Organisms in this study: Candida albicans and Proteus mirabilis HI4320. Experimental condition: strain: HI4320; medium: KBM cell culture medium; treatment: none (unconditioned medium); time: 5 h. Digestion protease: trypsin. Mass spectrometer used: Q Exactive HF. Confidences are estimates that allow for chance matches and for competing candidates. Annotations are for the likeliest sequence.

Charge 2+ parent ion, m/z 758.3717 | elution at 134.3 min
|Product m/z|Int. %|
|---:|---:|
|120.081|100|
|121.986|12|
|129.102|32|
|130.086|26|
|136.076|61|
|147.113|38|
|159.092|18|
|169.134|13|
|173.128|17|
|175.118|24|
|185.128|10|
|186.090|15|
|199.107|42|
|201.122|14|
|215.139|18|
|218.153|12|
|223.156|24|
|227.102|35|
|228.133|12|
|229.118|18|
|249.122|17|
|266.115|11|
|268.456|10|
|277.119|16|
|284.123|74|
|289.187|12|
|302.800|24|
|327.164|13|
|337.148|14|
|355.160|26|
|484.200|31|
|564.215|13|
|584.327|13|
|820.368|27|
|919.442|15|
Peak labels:
284.123  b3
199.107  a2
147.113  y1
227.102  b2
129.102  y1-H2O
484.200  b5
355.160  b4
130.086  y1-NH3
229.118  internal-DL
919.442  y9
201.122  y2-NH3
337.148  b4-H2O
327.164  a4
289.187  y3
218.153  y2
266.115  b3-H2O
185.128  internal-LA
Proposed peptide: [Delta:H(2)C(2)]-EAGAELVGMDDLAAK
Match probability: 0.90
Modified residues: an acetaldehyde adduct on the N-terminus; Calculated monoisotopic mass: 1514.7287 Da; Mass error: +0.1 ppm; Bond coverage: 8 of 14; Organism: Proteus mirabilis